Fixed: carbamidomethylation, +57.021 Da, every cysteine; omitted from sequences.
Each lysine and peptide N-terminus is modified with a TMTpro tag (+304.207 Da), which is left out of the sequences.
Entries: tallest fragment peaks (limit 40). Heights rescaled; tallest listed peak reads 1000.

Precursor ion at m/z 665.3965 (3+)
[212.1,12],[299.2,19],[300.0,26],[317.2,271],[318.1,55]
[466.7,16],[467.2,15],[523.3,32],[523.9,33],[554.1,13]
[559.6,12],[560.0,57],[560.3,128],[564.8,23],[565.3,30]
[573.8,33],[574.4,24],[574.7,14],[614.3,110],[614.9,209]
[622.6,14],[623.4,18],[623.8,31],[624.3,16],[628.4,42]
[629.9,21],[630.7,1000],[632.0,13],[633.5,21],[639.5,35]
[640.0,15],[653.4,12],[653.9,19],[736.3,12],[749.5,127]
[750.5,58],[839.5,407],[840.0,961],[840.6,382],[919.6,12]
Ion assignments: y3 +PNS (317.2); y4 +K (749.5); y9(2+) (629.9); b9(2+) (573.8); b11(2+) +VK (840.0); y3-NH3 (300.0); b3-H2O (560.3); b9-H2O(2+) (564.8); b10-H2O(2+) (614.3); y4 iso1 (750.5)
Candidates, best first:
1. VSSGTPVITVKPNS (60%)

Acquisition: Sample species: Streptomyces formicae. Sample details: material: whole-cell biomass; medium: SFM agar; time: 5 days growth. The proteins were cleaved with trypsin. The mass spectrometer used was Orbitrap Eclipse, with CID as the fragmentation method. Fragment m/z values are accurate only to about 0.5.